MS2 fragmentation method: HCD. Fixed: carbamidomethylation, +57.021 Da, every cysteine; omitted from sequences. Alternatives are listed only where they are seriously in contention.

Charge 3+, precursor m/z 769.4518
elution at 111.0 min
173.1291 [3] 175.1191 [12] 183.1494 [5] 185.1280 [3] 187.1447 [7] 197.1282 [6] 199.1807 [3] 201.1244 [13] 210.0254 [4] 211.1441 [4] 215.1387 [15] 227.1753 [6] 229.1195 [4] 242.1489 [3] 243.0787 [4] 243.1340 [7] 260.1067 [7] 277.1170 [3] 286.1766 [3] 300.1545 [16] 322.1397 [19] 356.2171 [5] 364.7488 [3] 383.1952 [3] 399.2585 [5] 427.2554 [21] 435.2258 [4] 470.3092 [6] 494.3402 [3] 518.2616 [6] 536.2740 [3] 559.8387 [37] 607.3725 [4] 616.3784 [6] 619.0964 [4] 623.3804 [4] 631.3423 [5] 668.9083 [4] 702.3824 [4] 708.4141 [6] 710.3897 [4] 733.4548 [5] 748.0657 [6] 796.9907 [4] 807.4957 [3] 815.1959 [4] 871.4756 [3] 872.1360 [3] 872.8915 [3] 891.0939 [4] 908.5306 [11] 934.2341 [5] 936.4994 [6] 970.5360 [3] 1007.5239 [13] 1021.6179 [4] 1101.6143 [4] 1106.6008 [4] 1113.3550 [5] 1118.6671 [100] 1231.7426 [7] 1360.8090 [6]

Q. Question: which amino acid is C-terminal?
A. Arginine [R].

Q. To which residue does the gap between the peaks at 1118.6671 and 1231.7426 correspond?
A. Subtraction gives 113.0755, which matches the residue mass of leucine or isoleucine (L/I) (113.0841).

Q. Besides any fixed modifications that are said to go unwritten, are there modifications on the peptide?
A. Modifications to report: none.

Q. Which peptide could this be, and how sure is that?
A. SAYITIALLEIPLTVTHPVVR
Assignment confidence: confident

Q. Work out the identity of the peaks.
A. internal-TV-CO = 173.1291 | y1 = 175.1191 | internal-IP-CO = 183.1494 | internal-IA = 185.1280 | internal-IT-CO = 187.1447 | internal-PV = 197.1282 | internal-LL-CO = 199.1807 | internal-TV = 201.1244 | internal-IP = 211.1441 | internal-IT = 215.1387 | internal-LL = 227.1753 | internal-LE = 243.1340 | internal-TIA = 286.1766 | b3 = 322.1397 | internal-LLE = 356.2171 | internal-ITIA = 399.2585 | internal-ALLE = 427.2554 | b4 = 435.2258 | y4 = 470.3092 | b5-H2O = 518.2616 | b5 = 536.2740 | y10++ = 559.8387 | y5 = 607.3725 | y11++ = 616.3784 | b6-H2O = 631.3423 | b7-H2O = 702.3824 | y6 = 708.4141 | y7 = 807.4957 | y8 = 908.5306 | y9 = 1021.6179 | y10 = 1118.6671 | y11 = 1231.7426 | y12 = 1360.8090